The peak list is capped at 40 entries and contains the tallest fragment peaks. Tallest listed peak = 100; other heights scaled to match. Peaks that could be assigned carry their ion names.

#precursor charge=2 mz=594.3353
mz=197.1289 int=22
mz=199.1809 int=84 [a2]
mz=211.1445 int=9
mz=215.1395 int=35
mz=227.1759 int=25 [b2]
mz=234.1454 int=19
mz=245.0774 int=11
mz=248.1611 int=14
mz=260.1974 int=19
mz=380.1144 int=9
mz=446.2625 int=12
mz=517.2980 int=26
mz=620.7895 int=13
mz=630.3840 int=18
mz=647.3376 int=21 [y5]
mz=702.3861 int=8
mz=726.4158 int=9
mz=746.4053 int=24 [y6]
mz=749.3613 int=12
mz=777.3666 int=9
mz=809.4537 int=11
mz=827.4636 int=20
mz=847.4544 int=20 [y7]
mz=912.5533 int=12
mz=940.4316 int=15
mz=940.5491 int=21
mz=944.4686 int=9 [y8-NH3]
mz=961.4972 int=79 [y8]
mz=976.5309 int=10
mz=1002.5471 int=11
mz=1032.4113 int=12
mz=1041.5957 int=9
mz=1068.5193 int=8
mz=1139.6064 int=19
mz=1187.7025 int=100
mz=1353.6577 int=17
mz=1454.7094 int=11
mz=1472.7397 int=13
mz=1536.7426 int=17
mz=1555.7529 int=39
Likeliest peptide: LINTVEETLR
How sure: 0.90
PTMs: none
Molecular formula: C51H90N14O18
Matched intensity: 31%
Bonds covered: 4 of 9
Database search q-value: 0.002
Protein match: Late endosome and vacuole interface protein 11 (ENV11, P53246)
Measured neutral mass: 1186.656 Da

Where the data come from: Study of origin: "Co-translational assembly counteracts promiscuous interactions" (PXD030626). Species sampled: Saccharomyces cerevisiae. Sample conditions: material: affinity pull-down eluate. Protein digestion was performed with trypsin. Analysis was carried out on Orbitrap Fusion Lumos. Charge deconvolution was applied to those fragments whose charge was readable.